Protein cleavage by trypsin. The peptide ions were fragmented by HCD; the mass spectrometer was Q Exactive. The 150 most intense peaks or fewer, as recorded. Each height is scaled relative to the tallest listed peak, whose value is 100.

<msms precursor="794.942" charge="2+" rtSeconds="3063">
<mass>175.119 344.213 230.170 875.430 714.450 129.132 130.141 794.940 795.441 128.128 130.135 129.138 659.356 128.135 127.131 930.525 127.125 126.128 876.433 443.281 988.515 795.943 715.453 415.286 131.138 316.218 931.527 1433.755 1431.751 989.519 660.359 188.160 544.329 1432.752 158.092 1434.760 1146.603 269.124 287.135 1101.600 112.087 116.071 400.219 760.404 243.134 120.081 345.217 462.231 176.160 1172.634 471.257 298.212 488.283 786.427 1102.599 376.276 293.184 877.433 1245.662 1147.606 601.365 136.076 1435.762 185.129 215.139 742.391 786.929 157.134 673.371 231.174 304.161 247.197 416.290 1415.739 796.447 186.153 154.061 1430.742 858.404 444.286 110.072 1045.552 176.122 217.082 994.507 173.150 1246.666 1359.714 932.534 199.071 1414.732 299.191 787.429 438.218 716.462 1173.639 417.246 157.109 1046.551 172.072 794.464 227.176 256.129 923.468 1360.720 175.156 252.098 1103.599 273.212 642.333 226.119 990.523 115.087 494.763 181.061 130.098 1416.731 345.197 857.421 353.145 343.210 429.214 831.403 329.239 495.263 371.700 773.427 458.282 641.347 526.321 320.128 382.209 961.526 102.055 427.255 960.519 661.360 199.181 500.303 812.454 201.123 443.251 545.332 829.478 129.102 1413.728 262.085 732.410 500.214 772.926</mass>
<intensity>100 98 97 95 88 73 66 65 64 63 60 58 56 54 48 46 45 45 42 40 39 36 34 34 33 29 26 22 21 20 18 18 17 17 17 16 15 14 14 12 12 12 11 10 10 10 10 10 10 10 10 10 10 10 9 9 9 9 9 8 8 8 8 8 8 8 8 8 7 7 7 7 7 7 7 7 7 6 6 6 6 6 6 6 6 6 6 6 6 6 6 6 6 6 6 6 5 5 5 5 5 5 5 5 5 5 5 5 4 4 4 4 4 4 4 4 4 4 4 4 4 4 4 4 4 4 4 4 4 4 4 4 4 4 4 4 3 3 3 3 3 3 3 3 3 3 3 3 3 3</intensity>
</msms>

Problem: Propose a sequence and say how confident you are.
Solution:
1. [TMT6plex]-NVTDTDILALER (99%)

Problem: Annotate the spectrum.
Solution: y1 (175.12), y2 (304.16), y3 (417.25), y4 (488.28), y5 (601.37), y6 (714.45), y7 (829.48), y8 (930.53), y9 (1045.55), y10 (1146.60), y11 (1245.66), b1 (344.21), b2 (443.28), b3 (544.33), b4 (659.36), b5 (760.40), b6 (875.43), b7 (988.52), b8 (1101.60), b9 (1172.63), y1-H2O (157.11), y1-NH3 (158.09), y2-NH3 (287.14), y3-NH3 (400.22), y4-NH3 (471.26), y7-NH3 (812.45), b3-H2O (526.32), b4-H2O (641.35), b4-NH3 (642.33), b5-H2O (742.39), b6-H2O (857.42), b6-NH3 (858.40), a1 (316.22), a2 (415.29), a5 (732.41), a7 (960.52), parent-NH3++ (786.43), parent++ (794.94), int LA-CO (157.13), int LA (185.13), int TD-H2O (199.07), int IL-CO (199.18), int VT (201.12), int LE-CO (215.14), int TD (217.08), int IL (227.18), int LE (243.13), int ILA (298.21), int LALE (427.26), int TDIL (443.25), immonium E (102.06), immonium R-NH3 (112.09), cleaved tag (230.17), reporter (126.13), reporter (127.13), reporter (127.13), reporter (128.13), reporter (128.14), reporter (129.13), reporter (129.14), reporter (130.14), reporter (130.14), reporter (131.14), y1 M+1 (176.12), cleaved tag M+1 (231.17), b1 M+1 (345.22), a2 M+1 (416.29), b2 M+1 (444.29), b3 M+1 (545.33), b4 M+1 (660.36), b4 M+2 (661.36), y6 M+1 (715.45), y6 M+2 (716.46), parent-NH3++ M+1 (786.93), parent-NH3++ M+2 (787.43), parent++ M+1 (795.44), parent++ M+2 (795.94), parent++ M+3 (796.45), b6 M+1 (876.43), b6 M+2 (877.43), y8 M+1 (931.53), y8 M+2 (932.53), a7 M+1 (961.53), b7 M+1 (989.52), b7 M+2 (990.52), y9 M+1 (1046.55), b8 M+1 (1102.60), b8 M+2 (1103.60), y10 M+1 (1147.61), b9 M+1 (1173.64), y11 M+1 (1246.67)